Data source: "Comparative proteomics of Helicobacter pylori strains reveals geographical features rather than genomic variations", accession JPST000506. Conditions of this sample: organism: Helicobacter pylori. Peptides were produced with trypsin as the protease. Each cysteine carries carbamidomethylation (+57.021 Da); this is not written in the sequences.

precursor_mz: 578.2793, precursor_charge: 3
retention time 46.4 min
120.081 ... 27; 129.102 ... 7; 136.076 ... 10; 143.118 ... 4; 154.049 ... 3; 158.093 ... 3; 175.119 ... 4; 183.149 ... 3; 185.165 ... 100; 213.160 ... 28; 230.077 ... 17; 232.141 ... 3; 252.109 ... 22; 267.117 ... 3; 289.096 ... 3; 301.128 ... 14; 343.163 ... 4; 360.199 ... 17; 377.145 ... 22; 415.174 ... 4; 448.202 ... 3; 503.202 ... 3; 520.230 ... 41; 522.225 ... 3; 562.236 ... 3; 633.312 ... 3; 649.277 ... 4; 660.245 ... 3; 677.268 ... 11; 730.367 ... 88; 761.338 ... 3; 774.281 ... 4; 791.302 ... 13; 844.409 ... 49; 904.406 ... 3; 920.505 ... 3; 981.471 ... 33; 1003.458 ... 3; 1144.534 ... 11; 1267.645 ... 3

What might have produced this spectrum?
VLNDFYHNPICGAGR
Certainty: confident, 99%

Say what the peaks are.
120.081 [immonium F] | 136.076 [immonium Y] | 158.093 [y1-NH3+] | 175.119 [y1+] | 185.165 [a2+] | 213.160 [b2+] | 230.077 [internal-ND] | 232.141 [y2+] | 252.109 [internal-HN] | 289.096 [internal-CGA] | 301.128 [internal-YH] | 343.163 [internal-LND] | 360.199 [y4+] | 377.145 [internal-NDF] | 415.174 [internal-YHN] | 503.202 [y5-NH3+] | 520.230 [y5+] | 633.312 [y6+] | 730.367 [y7+] | 844.409 [y8+] | 981.471 [y9+] | 1003.458 [b8+] | 1144.534 [y10+]

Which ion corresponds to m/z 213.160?
Ion b2+ is the peak at m/z 213.160: the first 2 residues (VL), charge 1+.

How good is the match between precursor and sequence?
The theoretical value, m/z 578.2790, yields a relative error of +0.5 ppm.

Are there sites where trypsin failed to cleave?
Zero.

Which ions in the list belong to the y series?
y1, y2, y4, y5, y6, y7, y8, y9 and y10.